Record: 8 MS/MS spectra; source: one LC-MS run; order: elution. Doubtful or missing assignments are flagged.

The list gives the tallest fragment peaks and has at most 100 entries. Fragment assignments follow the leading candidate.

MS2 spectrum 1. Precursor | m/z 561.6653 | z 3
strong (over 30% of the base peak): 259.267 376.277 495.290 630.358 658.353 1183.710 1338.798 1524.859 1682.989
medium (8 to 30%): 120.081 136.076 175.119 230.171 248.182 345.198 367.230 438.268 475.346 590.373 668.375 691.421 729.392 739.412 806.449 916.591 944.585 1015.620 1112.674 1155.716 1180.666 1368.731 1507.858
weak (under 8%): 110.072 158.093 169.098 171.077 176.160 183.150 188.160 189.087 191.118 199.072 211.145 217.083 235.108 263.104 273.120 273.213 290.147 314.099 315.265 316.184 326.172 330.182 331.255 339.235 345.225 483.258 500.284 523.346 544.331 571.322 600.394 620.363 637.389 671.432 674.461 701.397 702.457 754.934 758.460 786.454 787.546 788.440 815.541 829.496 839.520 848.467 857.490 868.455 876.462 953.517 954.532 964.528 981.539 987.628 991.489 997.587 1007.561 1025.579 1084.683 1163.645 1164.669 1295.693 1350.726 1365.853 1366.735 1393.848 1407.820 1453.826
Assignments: 175.12 y1 +R, 290.15 y2 +D, 500.28 y4 +PI, 571.32 y5 +A, 668.38 y6 +P, 739.41 y7 +A, 868.46 y8 +E, 981.54 y9 +L, 1338.80 y10 +K(tmt), 345.20 b1 +(tmt)-N(deam), 702.46 b2 +K(tmt), 815.54 b3 +L, 944.59 b4 +E, 1015.62 b5 +A, 1112.67 b6 +P, 1183.71 b7 +A, 1393.85 b9 +PI, 158.09 y1-NH3, 273.12 y2-NH3, 483.26 y4-NH3, 674.46 a2, 787.55 a3, 916.59 a4, 987.63 a5, 1084.68 a6, 1155.72 a7, 1365.85 a9, 1682.99 precursor, 326.17 internal-PID, 600.39 internal-K(tmt)LE, 671.43 internal-K(tmt)LEA, 230.17 tag ion
Possible sequences:
1. (tmt)-N(deam)K(tmt)LEAPAPIDR (prob. 99%)
Explained intensity: 36%
Cleavages seen: 9 of 10
Residues whose order the peaks leave open: P8-I9

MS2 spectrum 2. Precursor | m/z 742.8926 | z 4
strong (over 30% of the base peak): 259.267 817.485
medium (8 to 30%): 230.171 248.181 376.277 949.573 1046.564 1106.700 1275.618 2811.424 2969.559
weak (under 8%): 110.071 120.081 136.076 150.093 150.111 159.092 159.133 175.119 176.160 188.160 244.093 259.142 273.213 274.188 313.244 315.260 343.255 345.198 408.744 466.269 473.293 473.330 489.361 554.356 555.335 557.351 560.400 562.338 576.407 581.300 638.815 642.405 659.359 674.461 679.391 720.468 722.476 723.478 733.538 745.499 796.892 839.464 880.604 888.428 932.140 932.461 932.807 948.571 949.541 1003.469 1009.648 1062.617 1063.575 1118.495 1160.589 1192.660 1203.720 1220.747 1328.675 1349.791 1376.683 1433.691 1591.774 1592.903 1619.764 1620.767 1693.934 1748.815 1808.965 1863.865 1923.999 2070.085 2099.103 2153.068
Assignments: 376.28 y1 +K(tmt), 733.54 y2 +K(tmt), 880.60 y3 +F, 1009.65 y4 +E, 1106.70 y5 +P, 1220.75 y6 +N, 1349.79 y7 +E, 1592.90 y9 +GW, 1693.93 y10 +T, 1808.97 y11 +D, 345.20 b1 +(tmt)-D, 817.49 b3 +K(tmt)N(deam), 466.27 b5++ +GG, 1046.56 b6 +N(deam), 1160.59 b7 +N, 1275.62 b8 +D, 1376.68 b9 +T, 1433.69 b10 +G, 1619.76 b11 +W, 1748.82 b12 +E, 1203.72 y6-NH3, 674.46 a2, 1591.77 a11, 120.08 Imm-F, 159.09 Imm-W, 230.17 tag ion, 1620.77 b11 iso1
Possible sequences:
1. (tmt)-DK(tmt)N(deam)GGN(deam)NDTGWENPEFK(tmt)K(tmt) (prob. 75%)
2. (tmt)-DK(tmt)N(deam)GGNN(deam)DTGWENPEFK(tmt)K(tmt) (prob. 25%)

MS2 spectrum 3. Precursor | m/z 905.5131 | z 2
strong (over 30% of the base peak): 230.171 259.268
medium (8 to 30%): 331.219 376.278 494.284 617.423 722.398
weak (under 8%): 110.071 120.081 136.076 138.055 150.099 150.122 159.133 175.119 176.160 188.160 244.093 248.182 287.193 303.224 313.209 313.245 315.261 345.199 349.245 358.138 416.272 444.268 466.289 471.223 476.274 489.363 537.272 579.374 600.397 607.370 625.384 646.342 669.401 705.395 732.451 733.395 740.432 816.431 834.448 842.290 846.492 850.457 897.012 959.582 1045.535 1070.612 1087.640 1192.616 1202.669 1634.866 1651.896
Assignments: 376.28 y1 +K(tmt), 489.36 y2 +I, 617.42 y3 +Q, 732.45 y4 +D, 846.49 y5 +N, 959.58 y6 +L, 1087.64 y7 +Q, 1202.67 y8 +N(deam), 331.22 b1 +(tmt)-T, 494.28 b2 +Y, 607.37 b3 +I, 722.40 b4 +N(deam), 850.46 b5 +Q, 1192.62 b8 +LND, 600.40 y3-NH3, 1070.61 y7-NH3, 476.27 b2-H2O, 303.22 a1, 466.29 a2, 579.37 a3, 244.09 internal-N(deam)Q, 358.14 internal-NDQ, 471.22 internal-N(deam)QLN, 136.08 Imm-Y, 230.17 tag ion
Possible sequences:
1. (tmt)-TYIN(deam)QLNDQIK(tmt) selected as M+1 (prob. 90%)
Explained intensity: 51%
Cleavages seen: 10 of 10
Residues whose order the peaks leave open: none

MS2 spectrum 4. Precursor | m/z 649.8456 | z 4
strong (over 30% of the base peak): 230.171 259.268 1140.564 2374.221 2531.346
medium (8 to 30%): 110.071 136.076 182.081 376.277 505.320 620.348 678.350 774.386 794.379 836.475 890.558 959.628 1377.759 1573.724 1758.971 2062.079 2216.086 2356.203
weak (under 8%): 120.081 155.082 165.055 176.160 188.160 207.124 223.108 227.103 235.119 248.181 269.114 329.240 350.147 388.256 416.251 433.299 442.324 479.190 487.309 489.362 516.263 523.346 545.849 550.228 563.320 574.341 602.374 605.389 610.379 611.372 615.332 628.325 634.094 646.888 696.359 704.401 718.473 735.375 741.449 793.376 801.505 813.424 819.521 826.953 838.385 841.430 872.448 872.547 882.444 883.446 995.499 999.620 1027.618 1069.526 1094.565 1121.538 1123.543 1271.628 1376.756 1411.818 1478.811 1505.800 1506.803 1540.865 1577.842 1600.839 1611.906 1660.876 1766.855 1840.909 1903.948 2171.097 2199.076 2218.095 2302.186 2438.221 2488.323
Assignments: 376.28 y1 +K(tmt), 505.32 y2 +E, 602.37 y3 +P, 959.63 y4 +K(tmt), 1411.82 y8, 1540.87 y9 +E, 1611.91 y10 +A, 1758.97 y11 +F, 2062.08 y14 +TSD, 838.39 b6, 487.31 y2-H2O, 774.39 b6-CH4SO, 1121.54 b9-CH4SO, 1573.72 b13-CH4SO, 120.08 Imm-F, 230.17 tag ion
Possible sequences:
1. (tmt)-GM(ox)TTSDFAEITTDK(tmt)PEK(tmt) plus a sodium ion in place of a proton (+21.982 Da), site not determined (prob. 40%)

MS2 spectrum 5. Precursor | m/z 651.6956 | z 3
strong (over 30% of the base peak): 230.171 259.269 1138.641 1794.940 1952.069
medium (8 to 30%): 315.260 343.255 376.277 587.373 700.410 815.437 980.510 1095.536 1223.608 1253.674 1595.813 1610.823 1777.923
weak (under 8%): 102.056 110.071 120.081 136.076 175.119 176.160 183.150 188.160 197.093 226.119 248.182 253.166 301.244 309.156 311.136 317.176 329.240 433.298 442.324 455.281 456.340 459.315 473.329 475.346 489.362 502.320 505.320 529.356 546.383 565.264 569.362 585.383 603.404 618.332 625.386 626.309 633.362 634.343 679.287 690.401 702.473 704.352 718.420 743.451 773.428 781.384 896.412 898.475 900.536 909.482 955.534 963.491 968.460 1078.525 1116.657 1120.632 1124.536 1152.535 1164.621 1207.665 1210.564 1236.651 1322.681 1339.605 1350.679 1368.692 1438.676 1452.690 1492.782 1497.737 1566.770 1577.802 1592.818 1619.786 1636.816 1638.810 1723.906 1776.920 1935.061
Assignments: 376.28 y1 +K(tmt), 433.30 y2 +G, 546.38 y3 +L, 603.40 y4 +G, 702.47 y5 +V, 1116.66 y10, 1253.67 y11 +D(na), 1368.69 y12 +D, 1497.74 y13 +E, 1610.82 y14 +I, 343.26 b1 +(tmt)-I, 456.34 b2 +I, 585.38 b3 +E, 700.41 b4 +D, 1152.54 b9, 1350.68 b11 +VV, 1577.80 b14 +GLG, 529.36 y3-NH3, 1236.65 y11-NH3, 618.33 y11-H2O++, 1592.82 y14-H2O, 315.26 a1, 1124.54 a9, 1322.68 a11, 102.06 Imm-E, 230.17 tag ion
Possible sequences:
1. (tmt)-IIEDDGGSNVVGLGK(tmt) with a sodium ion in place of a proton (+21.982 Da) (unlocalised) (prob. 90%)

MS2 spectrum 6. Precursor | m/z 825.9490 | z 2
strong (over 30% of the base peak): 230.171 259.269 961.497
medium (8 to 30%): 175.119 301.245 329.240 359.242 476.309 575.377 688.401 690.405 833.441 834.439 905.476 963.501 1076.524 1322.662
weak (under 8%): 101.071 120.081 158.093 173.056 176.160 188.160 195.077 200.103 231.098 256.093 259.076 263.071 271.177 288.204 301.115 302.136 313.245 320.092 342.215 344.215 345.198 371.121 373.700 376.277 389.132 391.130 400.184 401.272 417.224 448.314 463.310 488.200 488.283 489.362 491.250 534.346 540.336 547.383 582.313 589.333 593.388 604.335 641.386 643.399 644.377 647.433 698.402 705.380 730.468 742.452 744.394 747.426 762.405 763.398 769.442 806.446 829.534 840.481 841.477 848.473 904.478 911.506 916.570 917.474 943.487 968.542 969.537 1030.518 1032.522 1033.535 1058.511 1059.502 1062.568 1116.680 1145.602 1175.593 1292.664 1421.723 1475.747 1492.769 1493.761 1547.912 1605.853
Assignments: 175.12 y1 +R, 288.20 y2 +I, 359.24 y3 +A, 488.28 y4 +E, 589.33 y5 +T, 688.40 y6 +V, 904.48 y8 +TD, 961.50 y9 +G, 1076.52 y10 +N(deam), 1175.59 y11 +V, 1322.66 y12 +F, 329.24 b1 +(tmt)-V, 476.31 b2 +F, 575.38 b3 +V, 690.41 b4 +N(deam), 747.43 b5 +G, 848.47 b6 +T, 963.50 b7 +D, 1062.57 b8 +V, 1292.66 b10 +TE, 158.09 y1-NH3, 271.18 y2-NH3, 342.22 y3-NH3, 943.49 y9-H2O, 1058.51 y10-H2O, 1059.50 y10-NH3, 1145.60 b9-H2O, 301.25 a1, 448.31 a2, 547.38 a3, 173.06 internal-N(deam)G, 231.10 internal-TE, 302.14 internal-TEA, 389.13 internal-N(deam)GTD, 120.08 Imm-F, 230.17 tag ion
Possible sequences:
1. (tmt)-VFVN(deam)GTDVTEAIR (prob. 99%)
Explained intensity: 51%
Cleavages seen: 12 of 12
Residues whose order the peaks leave open: none

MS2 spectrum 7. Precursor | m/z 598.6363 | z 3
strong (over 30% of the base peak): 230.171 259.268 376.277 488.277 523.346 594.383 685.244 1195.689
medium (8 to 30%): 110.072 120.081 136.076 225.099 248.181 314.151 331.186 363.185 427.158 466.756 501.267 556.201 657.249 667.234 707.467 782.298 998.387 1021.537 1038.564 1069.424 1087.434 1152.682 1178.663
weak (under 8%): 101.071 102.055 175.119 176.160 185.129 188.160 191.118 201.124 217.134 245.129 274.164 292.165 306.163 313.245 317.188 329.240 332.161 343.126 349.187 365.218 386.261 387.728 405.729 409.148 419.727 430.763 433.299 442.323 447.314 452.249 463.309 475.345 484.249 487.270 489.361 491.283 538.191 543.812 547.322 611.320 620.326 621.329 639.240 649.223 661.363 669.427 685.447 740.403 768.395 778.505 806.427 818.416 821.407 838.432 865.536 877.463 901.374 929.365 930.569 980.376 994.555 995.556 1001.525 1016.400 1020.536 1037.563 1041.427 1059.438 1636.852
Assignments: 376.28 y1 +K(tmt), 523.35 y2 +F, 594.38 y3 +A, 707.47 y4 +L, 778.51 y5 +A, 865.54 y6 +S, 225.10 b2 +HS, 427.16 b4 +SD, 556.20 b5 +E, 685.24 b6 +E, 343.13 b6++, 782.30 b7 +P, 929.37 b8 +F, 1016.40 b9 +S, 1087.43 b10 +A, 409.15 b4-H2O, 538.19 b5-H2O, 667.23 b6-H2O, 998.39 b9-H2O, 1069.42 b10-H2O, 657.25 a6, 901.37 a8, 1059.44 a10, 185.13 internal-AL, 217.13 internal-PF-CO, 245.13 internal-PF, 314.15 internal-PFS-H2O, 332.16 internal-PFS, 102.06 Imm-E, 110.07 Imm-H, 120.08 Imm-F, 230.17 tag ion
Possible sequences:
1. HSSDEEPFSALAFK(tmt) (prob. 99%)
Explained intensity: 51%
Cleavages seen: 11 of 13
Residues whose order the peaks leave open: H1-S2, S3-D4

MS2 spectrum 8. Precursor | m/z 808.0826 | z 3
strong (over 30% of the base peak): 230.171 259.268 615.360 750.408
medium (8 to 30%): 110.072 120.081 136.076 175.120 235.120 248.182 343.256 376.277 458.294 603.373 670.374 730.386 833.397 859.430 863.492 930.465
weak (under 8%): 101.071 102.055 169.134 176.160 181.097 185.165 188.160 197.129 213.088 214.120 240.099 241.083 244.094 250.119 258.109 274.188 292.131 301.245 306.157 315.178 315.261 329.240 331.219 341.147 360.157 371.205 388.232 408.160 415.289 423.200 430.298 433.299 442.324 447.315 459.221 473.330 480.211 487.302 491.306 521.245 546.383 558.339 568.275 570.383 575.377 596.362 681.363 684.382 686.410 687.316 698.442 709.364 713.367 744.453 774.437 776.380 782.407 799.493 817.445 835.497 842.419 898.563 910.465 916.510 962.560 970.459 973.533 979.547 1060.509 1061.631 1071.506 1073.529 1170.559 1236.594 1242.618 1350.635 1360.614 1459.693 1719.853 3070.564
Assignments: 175.12 y1 +R, 274.19 y2 +V, 388.23 y3 +N, 487.30 y4 +V, 558.34 y5 +A, 615.36 y6 +G, 730.39 y7 +N(deam), 859.43 y8 +E, 930.47 y9 +A, 343.26 b1 +(tmt)-I, 603.37 b3 +PY, 750.41 b4 +M(ox), 863.49 b5 +L, 962.56 b6 +V, 1061.63 b7 +V, 371.21 y3-NH3, 713.37 y7-NH3, 686.41 b4-CH4SO, 799.49 b5-CH4SO, 898.56 b6-CH4SO, 315.26 a1, 575.38 a3, 835.50 a5, 244.09 internal-N(deam)GA, 408.16 internal-PYM(ox), 521.25 internal-PYM(ox)L, 101.07 Imm-Q, 102.06 Imm-E, 136.08 Imm-Y, 230.17 tag ion
Possible sequences:
1. (tmt)-IPYM(ox)LVVGDQEAEN(deam)GAVNVR selected as M+2 (prob. 90%)
Explained intensity: 46%
Cleavages seen: 15 of 19
Residues whose order the peaks leave open: P2-Y3, G8-E11

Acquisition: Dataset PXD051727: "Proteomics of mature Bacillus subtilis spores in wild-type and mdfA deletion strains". The analysed material came from Bacillus subtilis PY79. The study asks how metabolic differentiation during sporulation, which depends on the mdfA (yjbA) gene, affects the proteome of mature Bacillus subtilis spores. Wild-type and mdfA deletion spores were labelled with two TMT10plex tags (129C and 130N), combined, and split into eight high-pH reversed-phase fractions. Proteins were subjected to digestion with trypsin. Acquisition was done on Orbitrap Fusion.